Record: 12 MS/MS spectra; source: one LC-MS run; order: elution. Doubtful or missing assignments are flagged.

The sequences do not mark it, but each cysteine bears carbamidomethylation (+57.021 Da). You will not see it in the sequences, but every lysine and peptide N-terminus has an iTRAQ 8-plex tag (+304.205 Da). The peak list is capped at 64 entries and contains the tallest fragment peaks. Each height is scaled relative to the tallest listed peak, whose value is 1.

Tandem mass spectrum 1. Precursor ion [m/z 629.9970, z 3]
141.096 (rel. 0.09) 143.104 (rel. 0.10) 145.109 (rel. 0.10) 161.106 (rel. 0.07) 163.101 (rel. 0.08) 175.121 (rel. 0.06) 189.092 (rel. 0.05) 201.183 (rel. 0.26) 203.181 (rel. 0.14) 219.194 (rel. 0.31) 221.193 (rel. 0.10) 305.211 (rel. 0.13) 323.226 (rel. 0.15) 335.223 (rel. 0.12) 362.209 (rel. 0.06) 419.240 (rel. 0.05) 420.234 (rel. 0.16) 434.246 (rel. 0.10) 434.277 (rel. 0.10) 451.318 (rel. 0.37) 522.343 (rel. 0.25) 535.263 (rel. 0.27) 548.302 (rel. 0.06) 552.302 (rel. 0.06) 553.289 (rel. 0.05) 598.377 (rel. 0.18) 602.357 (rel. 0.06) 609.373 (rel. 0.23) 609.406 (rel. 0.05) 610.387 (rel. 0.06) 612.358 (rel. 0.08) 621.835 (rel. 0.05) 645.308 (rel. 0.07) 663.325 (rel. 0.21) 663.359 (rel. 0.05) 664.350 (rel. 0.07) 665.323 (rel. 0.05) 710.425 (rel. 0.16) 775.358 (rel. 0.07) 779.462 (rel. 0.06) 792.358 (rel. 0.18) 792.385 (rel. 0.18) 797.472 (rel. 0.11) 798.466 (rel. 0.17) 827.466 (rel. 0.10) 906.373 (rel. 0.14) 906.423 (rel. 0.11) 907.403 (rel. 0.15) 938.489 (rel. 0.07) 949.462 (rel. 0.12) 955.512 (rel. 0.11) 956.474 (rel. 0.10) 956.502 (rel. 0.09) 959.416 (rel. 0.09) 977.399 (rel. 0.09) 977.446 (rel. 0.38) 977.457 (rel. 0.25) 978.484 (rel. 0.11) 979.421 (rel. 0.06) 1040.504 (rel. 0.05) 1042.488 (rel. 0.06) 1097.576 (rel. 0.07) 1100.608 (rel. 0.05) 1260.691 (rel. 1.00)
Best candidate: DDQENALSTSAK as its M+1 isotope [98%]
Residues the ladder does not order: T9-A11
Matched peaks:
451.32: y1
710.43: y4
797.47: y5
420.23: b1
535.26: b2
663.33: b3
792.36: b4
906.42: b5
977.45: b6
779.46: y5-H2O
645.31: b3-H2O
305.21: intact tag

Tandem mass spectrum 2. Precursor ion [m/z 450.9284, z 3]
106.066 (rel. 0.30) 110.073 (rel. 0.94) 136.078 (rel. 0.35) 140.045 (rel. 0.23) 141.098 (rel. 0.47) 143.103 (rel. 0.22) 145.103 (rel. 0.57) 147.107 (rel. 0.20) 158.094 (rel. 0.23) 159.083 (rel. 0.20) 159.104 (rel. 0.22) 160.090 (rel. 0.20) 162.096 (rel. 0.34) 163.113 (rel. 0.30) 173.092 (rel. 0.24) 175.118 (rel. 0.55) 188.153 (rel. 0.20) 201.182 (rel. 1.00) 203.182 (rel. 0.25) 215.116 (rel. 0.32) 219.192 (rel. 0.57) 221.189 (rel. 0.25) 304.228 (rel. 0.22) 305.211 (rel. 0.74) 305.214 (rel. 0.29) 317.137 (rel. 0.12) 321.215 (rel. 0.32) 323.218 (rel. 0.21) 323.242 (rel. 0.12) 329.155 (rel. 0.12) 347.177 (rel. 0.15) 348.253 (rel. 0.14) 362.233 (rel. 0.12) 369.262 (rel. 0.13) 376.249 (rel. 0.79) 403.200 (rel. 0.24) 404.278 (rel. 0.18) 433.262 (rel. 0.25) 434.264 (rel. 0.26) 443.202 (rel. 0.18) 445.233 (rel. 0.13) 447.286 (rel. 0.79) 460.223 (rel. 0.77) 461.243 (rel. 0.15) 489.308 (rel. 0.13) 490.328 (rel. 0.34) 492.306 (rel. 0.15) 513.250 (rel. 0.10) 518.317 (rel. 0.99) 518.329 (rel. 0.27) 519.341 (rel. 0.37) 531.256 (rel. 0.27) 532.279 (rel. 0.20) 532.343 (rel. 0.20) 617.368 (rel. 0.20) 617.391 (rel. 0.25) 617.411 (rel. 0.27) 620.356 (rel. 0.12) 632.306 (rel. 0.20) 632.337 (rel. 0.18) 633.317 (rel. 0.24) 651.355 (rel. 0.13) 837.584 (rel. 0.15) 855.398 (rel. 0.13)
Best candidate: AAAVVTAGGGGGR as its M+3 isotope [99%]
Residues the ladder does not order: none
Matched peaks:
175.12: y1
403.20: y5
460.22: y6
531.26: y7
632.31: y8
376.25: b1
447.29: b2
518.33: b3
617.39: b4
158.09: y1-NH3
215.12: y2-NH3
329.16: y4-NH3
443.20: y6-NH3
348.25: a1
490.33: a3
305.21: intact tag

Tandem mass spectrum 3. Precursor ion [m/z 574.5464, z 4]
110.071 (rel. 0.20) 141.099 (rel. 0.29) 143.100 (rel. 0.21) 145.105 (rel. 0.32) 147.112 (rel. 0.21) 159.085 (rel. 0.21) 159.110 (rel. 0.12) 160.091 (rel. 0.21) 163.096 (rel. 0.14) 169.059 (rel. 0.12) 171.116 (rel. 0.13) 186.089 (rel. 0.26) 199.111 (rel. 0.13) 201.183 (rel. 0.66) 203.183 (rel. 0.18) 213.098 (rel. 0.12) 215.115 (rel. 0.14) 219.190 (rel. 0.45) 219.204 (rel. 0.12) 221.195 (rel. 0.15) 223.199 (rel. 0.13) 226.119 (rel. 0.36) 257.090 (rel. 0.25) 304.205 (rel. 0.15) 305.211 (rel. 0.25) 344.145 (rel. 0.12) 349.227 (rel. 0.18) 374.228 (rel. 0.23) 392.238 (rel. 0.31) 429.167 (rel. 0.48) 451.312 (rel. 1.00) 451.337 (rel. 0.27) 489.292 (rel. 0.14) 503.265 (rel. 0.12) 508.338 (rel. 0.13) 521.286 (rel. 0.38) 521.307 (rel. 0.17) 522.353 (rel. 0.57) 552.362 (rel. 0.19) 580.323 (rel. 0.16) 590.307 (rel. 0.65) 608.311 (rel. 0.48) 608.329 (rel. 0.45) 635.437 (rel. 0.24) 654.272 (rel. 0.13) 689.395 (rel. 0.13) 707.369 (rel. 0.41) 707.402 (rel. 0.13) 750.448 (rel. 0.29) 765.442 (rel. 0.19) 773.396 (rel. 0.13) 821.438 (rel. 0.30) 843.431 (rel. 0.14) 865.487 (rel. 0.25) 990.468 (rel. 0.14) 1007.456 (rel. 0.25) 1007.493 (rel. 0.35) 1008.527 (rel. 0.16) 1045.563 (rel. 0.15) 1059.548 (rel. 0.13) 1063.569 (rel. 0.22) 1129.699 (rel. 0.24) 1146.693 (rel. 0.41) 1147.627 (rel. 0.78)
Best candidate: SESVNADPQPTN[Deamidated]DLAK [85%]
Residues the ladder does not order: V4-N5, A6-D7, P8-T11, N12-D13
Matched peaks:
451.31: y1
522.35: y2
635.44: y3
865.49: y5
392.24: b1
521.29: b2
608.31: b3
821.44: b5
1007.49: b7
1045.56: y7-H2O
590.31: b3-H2O
990.47: b7-NH3
580.32: a3
344.15: N[Deamidated]DL internal
654.27: PQPTN[Deamidated]D internal
305.21: intact tag

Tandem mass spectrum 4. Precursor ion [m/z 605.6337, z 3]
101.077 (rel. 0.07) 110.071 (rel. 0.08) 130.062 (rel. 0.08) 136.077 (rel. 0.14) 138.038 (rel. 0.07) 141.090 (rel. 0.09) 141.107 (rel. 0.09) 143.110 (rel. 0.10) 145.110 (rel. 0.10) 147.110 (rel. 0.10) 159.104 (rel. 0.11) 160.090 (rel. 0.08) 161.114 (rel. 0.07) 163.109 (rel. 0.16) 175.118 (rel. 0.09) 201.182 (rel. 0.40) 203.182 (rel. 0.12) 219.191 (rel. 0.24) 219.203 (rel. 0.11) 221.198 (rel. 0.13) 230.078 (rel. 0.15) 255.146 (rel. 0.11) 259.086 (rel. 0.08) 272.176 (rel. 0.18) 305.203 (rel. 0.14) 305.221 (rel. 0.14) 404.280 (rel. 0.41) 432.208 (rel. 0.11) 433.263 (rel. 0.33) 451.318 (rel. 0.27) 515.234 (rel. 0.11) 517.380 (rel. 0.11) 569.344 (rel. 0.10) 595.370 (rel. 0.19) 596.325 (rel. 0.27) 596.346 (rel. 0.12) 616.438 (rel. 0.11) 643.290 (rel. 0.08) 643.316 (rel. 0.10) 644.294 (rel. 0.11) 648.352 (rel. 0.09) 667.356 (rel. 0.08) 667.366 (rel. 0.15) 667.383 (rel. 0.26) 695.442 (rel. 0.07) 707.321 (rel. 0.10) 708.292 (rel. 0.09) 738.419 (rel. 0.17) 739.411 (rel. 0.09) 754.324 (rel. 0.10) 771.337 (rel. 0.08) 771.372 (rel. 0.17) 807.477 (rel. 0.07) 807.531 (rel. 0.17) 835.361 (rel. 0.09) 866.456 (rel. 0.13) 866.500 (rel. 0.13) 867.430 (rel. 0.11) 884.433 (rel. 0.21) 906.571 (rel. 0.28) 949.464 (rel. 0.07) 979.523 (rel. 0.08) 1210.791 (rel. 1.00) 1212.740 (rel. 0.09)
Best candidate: QYAAQLQQM[Oxidation]CPR as its M+1 isotope [98%]
Residues the ladder does not order: Q7-M9
Matched peaks:
175.12: y1
272.18: y2
432.21: y3
835.36: y6
433.26: b1
596.33: b2
667.37: b3
738.42: b4
866.46: b5
255.15: y2-NH3
515.23: y4-CH4SO
643.29: y5-CH4SO
884.43: y7-CH4SO
136.08: Imm-Y
644.29: y5-CH4SO isotope

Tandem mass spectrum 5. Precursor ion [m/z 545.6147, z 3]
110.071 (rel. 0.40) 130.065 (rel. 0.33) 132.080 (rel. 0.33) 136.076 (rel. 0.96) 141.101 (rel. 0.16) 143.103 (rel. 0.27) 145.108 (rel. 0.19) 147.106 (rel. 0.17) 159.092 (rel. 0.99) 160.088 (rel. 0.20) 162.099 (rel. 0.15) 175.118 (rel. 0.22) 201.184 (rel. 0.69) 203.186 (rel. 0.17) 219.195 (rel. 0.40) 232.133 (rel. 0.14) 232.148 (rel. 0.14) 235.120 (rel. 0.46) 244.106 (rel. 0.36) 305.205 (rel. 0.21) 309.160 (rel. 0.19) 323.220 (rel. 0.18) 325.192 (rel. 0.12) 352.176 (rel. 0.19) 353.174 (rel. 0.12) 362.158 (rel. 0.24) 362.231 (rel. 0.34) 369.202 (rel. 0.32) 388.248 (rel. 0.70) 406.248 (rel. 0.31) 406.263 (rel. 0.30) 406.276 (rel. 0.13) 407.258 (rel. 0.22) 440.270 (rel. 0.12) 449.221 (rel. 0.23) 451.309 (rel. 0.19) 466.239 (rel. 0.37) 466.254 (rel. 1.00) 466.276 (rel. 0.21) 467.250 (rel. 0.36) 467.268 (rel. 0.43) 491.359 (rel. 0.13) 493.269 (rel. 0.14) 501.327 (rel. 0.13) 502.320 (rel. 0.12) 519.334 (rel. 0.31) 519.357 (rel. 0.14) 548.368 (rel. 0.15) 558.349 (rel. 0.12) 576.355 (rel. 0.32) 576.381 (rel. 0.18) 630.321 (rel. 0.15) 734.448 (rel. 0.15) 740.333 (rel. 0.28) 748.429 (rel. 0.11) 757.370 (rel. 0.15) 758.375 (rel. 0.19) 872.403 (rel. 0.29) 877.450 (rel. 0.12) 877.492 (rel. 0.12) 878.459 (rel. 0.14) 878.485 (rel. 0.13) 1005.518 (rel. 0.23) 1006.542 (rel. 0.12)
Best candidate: TIGWDQYPHGR as its M+1 isotope [99%]
Residues the ladder does not order: H9-G10
Matched peaks:
175.12: y1
369.20: y3
466.25: y4
757.37: y6
872.40: y7
406.26: b1
519.33: b2
576.36: b3
1005.52: b6
352.18: y3-NH3
449.22: y4-NH3
740.33: y6-NH3
501.33: b2-H2O
558.35: b3-H2O
491.36: a2
548.37: a3
110.07: Imm-H
136.08: Imm-Y
159.09: Imm-W
758.38: y6 isotope

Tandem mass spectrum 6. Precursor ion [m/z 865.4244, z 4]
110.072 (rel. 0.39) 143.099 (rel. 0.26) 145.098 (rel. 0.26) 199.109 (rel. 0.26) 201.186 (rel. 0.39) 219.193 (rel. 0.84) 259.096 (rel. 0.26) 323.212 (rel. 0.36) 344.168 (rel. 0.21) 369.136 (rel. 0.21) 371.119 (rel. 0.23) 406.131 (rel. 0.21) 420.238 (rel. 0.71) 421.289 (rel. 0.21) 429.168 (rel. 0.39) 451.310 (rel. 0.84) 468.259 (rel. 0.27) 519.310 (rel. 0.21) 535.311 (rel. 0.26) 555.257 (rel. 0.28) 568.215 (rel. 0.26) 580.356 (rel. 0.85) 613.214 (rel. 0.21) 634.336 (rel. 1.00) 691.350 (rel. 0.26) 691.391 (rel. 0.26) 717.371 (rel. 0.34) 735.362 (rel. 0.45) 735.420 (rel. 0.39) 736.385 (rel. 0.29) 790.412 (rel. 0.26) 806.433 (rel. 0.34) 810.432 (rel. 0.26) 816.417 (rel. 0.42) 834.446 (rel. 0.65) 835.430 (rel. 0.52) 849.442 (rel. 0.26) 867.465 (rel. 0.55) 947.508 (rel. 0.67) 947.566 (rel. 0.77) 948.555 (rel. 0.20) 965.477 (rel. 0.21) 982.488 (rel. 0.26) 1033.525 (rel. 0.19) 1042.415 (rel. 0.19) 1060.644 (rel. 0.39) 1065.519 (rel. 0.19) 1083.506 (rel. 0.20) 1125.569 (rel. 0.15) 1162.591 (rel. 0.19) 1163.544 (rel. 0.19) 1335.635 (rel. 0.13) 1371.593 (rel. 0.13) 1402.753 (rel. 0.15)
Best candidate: DVDTVLIGQN[Deamidated]GELSPEDSSNTDGTEEK [45%] / DVDTVLIGQNGELSPEDSSNTDGTEEK as its M+1 isotope [35%] / DVDTVLIGQNGELSPEDSSN[Deamidated]TDGTEEK [5%]
Protein match: Elongation factor Ts, mitochondrial (EFTS, A0A444YZQ9)
Matched peaks (best match):
451.31: y1
580.36: y2
810.43: y4
867.47: y5
982.49: y6
420.24: b1
519.31: b2
634.34: b3
834.45: b5
691.39: y3-H2O
849.44: y5-H2O
965.48: y6-NH3
1065.52: y7-H2O
717.37: b4-H2O

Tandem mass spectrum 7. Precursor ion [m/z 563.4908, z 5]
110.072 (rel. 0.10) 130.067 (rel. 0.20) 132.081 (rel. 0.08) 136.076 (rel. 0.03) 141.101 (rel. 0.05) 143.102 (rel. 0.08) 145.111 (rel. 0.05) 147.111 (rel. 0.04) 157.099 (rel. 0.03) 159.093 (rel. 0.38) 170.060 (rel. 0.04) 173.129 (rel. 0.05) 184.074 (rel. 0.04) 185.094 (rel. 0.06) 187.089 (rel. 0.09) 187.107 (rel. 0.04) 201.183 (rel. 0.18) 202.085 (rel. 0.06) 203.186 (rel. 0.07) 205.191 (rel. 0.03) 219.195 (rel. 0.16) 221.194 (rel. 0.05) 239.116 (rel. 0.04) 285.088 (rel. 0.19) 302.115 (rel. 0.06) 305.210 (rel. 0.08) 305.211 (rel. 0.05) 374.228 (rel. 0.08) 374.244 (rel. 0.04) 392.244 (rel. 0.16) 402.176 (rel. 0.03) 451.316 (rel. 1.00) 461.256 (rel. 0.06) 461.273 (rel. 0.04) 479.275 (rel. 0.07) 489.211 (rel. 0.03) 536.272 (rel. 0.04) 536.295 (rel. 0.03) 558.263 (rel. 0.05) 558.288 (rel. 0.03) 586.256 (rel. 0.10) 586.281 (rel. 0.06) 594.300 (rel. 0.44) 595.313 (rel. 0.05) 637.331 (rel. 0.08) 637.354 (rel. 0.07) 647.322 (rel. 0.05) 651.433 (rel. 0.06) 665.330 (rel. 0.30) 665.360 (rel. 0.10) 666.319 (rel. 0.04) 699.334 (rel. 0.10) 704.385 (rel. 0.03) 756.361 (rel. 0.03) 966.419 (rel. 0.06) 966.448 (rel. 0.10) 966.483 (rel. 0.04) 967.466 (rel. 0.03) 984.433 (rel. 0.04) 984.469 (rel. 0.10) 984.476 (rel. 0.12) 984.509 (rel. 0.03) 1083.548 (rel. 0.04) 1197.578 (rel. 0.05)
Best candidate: SSN[Deamidated]AWDPSYTHIGIDVNSIK [80%]
Matched peaks:
451.32: y1
651.43: y3
392.24: b1
479.28: b2
594.30: b3
665.33: b4
966.45: b6
647.32: b4-H2O
302.12: WD internal
402.18: YTH internal
489.21: SYTH internal
586.26: PSYTH internal
110.07: Imm-H
136.08: Imm-Y
159.09: Imm-W
305.21: intact tag

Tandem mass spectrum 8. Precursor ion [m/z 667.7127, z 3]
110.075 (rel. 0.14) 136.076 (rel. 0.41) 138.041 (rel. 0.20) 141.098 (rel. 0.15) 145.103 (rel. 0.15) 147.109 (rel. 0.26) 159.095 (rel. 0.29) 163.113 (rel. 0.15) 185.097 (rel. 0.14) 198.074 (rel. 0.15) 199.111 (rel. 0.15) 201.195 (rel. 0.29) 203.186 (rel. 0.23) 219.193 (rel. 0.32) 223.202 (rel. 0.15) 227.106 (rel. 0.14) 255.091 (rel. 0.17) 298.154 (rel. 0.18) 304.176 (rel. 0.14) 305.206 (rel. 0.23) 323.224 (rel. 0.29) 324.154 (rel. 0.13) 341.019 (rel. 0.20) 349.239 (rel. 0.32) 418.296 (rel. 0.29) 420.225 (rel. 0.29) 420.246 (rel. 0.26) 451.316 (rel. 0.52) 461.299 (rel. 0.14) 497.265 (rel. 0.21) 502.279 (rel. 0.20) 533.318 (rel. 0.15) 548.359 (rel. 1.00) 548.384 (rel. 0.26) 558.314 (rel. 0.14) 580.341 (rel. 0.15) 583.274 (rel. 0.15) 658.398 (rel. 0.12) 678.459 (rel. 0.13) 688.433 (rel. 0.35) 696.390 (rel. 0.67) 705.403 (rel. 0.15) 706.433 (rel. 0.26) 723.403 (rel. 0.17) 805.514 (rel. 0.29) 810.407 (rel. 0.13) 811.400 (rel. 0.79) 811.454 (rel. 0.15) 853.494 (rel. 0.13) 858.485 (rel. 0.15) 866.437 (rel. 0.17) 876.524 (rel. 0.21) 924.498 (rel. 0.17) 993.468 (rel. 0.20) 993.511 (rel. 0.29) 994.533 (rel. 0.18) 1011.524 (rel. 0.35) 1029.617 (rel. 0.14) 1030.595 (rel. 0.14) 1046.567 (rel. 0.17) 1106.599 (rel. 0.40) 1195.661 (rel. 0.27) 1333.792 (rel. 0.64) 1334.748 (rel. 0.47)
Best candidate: DYIDISIAVGTPK as its M+1 isotope [99%]
Residues the ladder does not order: Y2-I3, I7-A8, G10-P12
Matched peaks:
451.32: y1
706.43: y4
805.51: y5
420.25: b1
696.39: b3
811.40: b4
924.50: b5
1011.52: b6
1195.66: b8
688.43: y4-H2O
993.51: b6-H2O
1106.60: b7-H2O
136.08: Imm-Y

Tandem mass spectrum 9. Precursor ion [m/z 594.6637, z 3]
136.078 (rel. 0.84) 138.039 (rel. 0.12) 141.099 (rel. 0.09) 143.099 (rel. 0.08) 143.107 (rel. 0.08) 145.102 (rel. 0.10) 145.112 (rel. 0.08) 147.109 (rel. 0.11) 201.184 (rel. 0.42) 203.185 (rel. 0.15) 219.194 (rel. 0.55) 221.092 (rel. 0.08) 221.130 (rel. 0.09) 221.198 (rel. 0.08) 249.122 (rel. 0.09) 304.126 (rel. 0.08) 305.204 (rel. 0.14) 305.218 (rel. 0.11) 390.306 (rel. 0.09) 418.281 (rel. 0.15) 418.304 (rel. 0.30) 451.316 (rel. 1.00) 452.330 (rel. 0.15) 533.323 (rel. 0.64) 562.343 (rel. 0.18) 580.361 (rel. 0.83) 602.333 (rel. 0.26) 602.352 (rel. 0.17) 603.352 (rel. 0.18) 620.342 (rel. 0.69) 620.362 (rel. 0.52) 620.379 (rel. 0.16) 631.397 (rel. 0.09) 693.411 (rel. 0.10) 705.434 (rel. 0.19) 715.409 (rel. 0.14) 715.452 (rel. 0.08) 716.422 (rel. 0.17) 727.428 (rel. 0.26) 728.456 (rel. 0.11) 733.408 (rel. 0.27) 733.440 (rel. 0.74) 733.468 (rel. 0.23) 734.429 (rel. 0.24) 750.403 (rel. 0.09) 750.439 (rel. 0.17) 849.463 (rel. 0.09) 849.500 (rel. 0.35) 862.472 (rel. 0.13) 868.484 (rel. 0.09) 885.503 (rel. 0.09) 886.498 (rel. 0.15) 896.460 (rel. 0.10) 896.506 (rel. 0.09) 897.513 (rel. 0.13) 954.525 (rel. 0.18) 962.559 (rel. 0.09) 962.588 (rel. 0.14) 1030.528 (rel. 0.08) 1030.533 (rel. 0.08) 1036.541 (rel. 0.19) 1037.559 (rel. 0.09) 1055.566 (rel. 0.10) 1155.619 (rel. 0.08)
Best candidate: LDSIYGTFEK as its M+1 isotope [99%]
Residues the ladder does not order: G6-T7
Matched peaks:
451.32: y1
580.36: y2
727.43: y3
885.50: y5
418.30: b1
533.32: b2
620.36: b3
733.44: b4
896.51: b5
562.34: y2-H2O
868.48: y5-NH3
1030.53: y6-H2O
602.35: b3-H2O
390.31: a1
221.09: YG internal
221.13: TF-CO internal
249.12: TF internal
136.08: Imm-Y
603.35: b3-H2O isotope
897.51: b5 isotope

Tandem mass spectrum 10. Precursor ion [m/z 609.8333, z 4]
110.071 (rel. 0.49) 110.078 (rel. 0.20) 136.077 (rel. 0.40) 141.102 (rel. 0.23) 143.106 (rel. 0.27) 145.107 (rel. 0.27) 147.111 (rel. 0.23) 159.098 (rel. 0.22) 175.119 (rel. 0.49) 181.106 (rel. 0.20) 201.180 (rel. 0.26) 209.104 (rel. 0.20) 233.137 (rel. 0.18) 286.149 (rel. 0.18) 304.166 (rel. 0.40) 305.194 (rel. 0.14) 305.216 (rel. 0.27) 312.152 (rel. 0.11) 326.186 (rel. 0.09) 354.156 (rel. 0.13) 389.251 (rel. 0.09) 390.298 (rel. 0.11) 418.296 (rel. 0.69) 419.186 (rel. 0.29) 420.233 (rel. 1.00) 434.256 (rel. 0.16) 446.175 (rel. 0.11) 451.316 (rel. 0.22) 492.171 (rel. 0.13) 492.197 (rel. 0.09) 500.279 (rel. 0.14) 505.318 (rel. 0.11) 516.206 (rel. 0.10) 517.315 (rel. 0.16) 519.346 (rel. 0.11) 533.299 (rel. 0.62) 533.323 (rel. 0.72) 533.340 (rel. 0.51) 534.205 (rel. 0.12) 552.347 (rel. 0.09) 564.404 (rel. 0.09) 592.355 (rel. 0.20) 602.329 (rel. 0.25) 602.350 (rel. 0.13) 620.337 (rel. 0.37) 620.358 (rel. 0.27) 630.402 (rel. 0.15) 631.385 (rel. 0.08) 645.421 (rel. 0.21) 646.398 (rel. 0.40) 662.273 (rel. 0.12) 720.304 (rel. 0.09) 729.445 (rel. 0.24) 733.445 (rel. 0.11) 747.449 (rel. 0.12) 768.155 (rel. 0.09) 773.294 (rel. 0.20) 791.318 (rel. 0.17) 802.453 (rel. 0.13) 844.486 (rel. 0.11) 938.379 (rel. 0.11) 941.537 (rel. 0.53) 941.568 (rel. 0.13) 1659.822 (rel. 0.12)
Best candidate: N[Deamidated]LILQGDAHIDPN[Deamidated]VLQLTR [95%]
Residues the ladder does not order: L4-D11, N13-V14, L17-T18
Matched peaks:
175.12: y1
389.25: y3
517.32: y4
630.40: y5
844.49: y7
941.54: y8
420.23: b1
533.32: b2
646.40: b3
500.28: y4-NH3
1659.82: y15-H2O
110.07: Imm-H

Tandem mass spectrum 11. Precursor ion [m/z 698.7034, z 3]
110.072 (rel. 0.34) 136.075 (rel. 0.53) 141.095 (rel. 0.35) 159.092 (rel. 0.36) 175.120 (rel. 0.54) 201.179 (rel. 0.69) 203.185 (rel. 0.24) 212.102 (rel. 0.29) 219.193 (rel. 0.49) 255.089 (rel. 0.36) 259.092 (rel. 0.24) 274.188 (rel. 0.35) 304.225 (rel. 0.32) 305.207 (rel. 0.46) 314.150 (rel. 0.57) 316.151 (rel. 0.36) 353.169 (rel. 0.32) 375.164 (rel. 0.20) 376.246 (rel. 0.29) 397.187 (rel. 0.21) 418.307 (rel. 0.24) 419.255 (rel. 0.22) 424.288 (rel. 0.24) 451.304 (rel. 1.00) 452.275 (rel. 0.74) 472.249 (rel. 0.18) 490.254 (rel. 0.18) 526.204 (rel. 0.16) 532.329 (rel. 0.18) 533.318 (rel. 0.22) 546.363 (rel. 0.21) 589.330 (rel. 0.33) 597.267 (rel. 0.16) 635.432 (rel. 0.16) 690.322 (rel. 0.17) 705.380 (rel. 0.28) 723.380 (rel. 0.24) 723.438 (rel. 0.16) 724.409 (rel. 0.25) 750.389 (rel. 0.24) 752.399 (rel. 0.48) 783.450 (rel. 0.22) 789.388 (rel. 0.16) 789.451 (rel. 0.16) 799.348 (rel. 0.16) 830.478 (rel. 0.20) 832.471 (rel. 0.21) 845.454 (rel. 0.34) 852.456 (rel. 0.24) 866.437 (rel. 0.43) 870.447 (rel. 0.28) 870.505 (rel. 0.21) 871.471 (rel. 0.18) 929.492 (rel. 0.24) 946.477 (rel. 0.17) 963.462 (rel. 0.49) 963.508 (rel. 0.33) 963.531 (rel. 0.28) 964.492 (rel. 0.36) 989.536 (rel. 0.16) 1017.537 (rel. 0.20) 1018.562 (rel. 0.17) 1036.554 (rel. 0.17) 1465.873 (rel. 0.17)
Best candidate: FPSSFFIPNYVSEVR as its M+1 isotope [98%]
Protein match: Mannosyltransferase (Ahy_A03g014772, A0A445DYV0); Residues the ladder does not order: P2-F6, S12-E13
Matched peaks:
175.12: y1
274.19: y2
490.25: y4
589.33: y5
752.40: y6
866.44: y7
963.51: y8
452.28: b1
1017.54: b6
472.25: y4-H2O
946.48: y8-NH3
705.38: b4-H2O
852.46: b5-H2O
424.29: a1
989.54: a6
316.15: VSE internal
375.16: PNY internal
136.08: Imm-Y

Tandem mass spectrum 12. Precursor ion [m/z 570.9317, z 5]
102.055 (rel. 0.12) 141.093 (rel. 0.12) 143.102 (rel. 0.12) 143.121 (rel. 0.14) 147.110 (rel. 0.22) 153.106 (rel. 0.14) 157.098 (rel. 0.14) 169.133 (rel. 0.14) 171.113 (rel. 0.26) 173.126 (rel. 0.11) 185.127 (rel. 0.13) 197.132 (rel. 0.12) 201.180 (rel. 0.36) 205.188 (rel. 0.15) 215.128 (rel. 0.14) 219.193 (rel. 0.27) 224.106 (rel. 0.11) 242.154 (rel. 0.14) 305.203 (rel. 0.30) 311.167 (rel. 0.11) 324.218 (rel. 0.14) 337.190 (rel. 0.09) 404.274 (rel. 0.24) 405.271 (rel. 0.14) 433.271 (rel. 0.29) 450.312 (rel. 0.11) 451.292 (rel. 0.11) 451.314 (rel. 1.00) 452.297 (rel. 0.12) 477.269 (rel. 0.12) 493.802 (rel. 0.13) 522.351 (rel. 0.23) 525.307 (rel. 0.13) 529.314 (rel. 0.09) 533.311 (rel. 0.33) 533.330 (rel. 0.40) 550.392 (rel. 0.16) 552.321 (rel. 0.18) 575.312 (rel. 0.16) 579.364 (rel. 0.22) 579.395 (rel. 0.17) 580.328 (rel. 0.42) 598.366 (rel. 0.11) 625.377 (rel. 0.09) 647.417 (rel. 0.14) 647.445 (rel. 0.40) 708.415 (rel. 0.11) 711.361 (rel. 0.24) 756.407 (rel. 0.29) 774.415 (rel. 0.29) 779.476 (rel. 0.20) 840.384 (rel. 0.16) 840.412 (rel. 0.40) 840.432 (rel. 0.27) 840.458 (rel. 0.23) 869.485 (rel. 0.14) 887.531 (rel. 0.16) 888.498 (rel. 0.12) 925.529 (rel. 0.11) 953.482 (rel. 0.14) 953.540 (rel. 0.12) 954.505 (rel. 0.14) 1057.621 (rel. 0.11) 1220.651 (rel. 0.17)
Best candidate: VEPGSIVAVFGLGTVGLAVAEGAK as its M+1 isotope [90%]
Residues the ladder does not order: P3-S5, V7-A8, V9-A20
Matched peaks:
451.31: y1
522.35: y2
579.36: y3
708.42: y4
404.27: b1
533.33: b2
774.42: b5
887.53: b6
1057.62: b8
888.50: y16-NH3++
756.41: b5-H2O
869.49: b6-H2O
102.06: Imm-E

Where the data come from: Sample from Arachis hypogaea. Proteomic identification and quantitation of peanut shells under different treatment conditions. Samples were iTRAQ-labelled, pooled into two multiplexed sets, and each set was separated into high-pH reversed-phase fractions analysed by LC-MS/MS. The sample: run type: fraction series; material: shell; extract: high-pH reversed-phase peptide fraction; itraq channels: mixed treatment conditions. Protein digestion was performed with trypsin. The instrument in this experiment was TripleTOF 5600.